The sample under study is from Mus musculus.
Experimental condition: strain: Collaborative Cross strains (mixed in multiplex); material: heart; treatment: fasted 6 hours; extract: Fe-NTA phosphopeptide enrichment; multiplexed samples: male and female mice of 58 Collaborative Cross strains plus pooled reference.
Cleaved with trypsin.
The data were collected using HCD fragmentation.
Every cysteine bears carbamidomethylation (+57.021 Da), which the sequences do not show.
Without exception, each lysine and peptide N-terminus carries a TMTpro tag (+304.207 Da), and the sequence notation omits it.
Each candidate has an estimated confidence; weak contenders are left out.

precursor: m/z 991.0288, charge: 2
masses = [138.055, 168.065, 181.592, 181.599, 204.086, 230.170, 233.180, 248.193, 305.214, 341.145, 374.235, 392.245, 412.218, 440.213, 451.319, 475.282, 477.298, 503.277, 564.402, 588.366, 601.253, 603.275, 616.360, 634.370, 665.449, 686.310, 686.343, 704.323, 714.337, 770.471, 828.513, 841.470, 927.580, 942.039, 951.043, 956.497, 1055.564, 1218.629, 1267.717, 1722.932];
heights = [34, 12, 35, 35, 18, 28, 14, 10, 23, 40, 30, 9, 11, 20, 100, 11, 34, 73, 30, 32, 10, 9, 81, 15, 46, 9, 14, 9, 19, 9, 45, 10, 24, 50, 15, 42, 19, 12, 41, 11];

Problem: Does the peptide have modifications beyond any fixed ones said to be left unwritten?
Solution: Yes, as follows: phosphorylation on S1.

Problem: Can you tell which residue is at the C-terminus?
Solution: Lysine [K].

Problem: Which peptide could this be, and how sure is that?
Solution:
1. S(ph)ELPQDVYTIK, secure

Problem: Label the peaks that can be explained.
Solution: y1 451.319; y2 564.402; y3 665.449; y4 828.513; y5 927.580; y8 1267.717; b2 601.253; b3 714.337; b2-H3PO4 503.277; b3-H3PO4 616.360; b5-H3PO4 841.470; b6-H3PO4 956.497; b7-H3PO4 1055.564; b8-H3PO4 1218.629; a3 686.343; precursor-H3PO4^2 942.039; internal-PQD 341.145; internal-PQDV 440.213; internal-PQDVY 603.275; internal-PQDVYT 704.323; cleaved tag 305.214